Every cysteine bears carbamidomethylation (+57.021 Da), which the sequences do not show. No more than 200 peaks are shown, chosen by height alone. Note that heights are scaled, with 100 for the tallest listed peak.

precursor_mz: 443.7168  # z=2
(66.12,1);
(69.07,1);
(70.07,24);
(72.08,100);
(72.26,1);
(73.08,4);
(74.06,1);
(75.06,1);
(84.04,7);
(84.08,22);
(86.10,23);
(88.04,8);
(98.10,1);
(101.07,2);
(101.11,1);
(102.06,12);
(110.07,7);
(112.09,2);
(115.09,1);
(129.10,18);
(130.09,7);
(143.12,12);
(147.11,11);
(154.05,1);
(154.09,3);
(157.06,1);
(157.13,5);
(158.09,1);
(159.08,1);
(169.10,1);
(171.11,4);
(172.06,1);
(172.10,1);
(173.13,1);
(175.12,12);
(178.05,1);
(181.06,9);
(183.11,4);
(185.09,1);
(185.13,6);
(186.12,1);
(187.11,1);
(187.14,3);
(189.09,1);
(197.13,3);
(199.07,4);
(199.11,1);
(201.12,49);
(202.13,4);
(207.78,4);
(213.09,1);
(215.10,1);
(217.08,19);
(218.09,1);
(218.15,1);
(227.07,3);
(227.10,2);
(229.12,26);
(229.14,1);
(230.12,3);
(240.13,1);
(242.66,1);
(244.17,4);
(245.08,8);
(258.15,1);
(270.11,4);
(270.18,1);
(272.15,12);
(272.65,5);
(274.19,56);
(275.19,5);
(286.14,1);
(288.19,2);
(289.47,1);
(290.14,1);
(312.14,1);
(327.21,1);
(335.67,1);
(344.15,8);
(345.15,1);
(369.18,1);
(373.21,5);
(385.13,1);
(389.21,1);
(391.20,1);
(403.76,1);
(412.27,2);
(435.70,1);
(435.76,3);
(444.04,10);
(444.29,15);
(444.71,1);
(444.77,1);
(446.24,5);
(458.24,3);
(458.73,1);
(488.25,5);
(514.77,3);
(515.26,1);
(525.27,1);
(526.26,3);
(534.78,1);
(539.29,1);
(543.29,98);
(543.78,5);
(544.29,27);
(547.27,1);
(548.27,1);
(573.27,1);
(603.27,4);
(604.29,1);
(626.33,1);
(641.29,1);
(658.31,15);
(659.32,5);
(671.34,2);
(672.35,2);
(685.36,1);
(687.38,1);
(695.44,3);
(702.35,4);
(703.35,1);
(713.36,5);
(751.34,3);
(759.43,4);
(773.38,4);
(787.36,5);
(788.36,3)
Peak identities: 70.07 = imm P, 72.08 = imm V, 73.08 = imm V isotope, 84.04 = imm E-18, 88.04 = imm D, 102.06 = imm E, 112.09 = imm R-17, 158.09 = y1-17, 175.12 = y1, 185.09 = internal-DP-28, 187.11 = internal-DV-28, 201.12 = a2, 202.13 = a2 isotope, 213.09 = internal-DP, 215.10 = internal-DV, 217.08 = internal-ED-28, 218.09 = internal-ED-28 isotope, 227.07 = internal-ED-18, 229.12 = b2, 230.12 = b2 isotope, 245.08 = internal-ED, 270.11 = internal-DPG, 272.15 = y5^2+, 272.65 = y5^2+ isotope, 274.19 = y2, 275.19 = y2 isotope, 344.15 = b3, 345.15 = b3 isotope, 369.18 = internal-PGDV, 385.13 = internal-DPGD, 389.21 = y3, 446.24 = y4, 526.26 = y5-17, 543.29 = y5, 544.29 = y5 isotope, 641.29 = y6-17, 658.31 = y6, 659.32 = y6 isotope, 787.36 = y7, 788.36 = y7 isotope
Leading candidate: VEDPGDVR - 0.99
Chemical formula: C36H59N11O15; Calculated mass: 885.4192 Da; Error: -0.2 ppm; Explained intensity: 66%; Bonds covered: 7 of 7; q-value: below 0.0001; Protein: Pyruvate dehydrogenase (RAM_23065, A0A9R0U9W6); Taxon: Amycolatopsis mediterranei; Observed mass: 885.419 Da

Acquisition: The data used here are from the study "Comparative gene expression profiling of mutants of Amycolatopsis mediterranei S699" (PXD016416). Sample source (organism): Amycolatopsis mediterranei S699. Sample details: material: cells. Digested with trypsin. The spectra were recorded on Q Exactive.